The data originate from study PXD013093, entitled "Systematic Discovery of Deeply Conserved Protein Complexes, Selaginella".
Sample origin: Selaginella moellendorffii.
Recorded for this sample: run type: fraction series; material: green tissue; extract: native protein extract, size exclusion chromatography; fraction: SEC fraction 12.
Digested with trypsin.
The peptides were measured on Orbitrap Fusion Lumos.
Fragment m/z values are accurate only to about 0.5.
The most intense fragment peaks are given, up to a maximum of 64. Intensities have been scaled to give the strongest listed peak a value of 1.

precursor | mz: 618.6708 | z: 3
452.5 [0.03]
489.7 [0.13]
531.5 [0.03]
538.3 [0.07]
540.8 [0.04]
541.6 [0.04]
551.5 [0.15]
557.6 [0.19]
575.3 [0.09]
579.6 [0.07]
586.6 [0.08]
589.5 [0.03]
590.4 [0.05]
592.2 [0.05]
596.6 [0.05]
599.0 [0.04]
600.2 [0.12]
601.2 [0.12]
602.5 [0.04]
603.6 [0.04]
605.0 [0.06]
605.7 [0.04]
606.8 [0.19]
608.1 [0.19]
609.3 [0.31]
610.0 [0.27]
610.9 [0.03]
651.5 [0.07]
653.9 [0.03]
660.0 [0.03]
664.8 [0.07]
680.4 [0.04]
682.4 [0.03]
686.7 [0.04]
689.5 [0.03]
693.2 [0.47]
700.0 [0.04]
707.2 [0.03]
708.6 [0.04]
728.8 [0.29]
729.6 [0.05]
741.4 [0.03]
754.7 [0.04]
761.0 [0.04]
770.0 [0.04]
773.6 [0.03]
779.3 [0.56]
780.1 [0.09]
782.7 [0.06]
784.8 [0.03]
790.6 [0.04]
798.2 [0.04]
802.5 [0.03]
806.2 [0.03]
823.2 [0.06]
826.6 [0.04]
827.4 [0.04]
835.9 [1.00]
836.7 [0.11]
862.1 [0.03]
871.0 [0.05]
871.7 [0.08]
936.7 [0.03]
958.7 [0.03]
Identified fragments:
590.4 → y6
608.1 → y12^2+
693.2 → y14^2+
728.8 → y15^2+
779.3 → y16^2+
835.9 → y17^2+
557.6 → y17^3+
575.3 → b12^2+ or y18-18^3+
Hits:
1. LALTAGIGSDHIDLTAASK | 0.99
Mods: none; Chemical formula: C80H136N22O28; Calculated mass: 1852.9894 Da; Precursor error: +0.6 ppm; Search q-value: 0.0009; Order taken from the database: L1-A2, G6-I7, G8-D13, L14-K19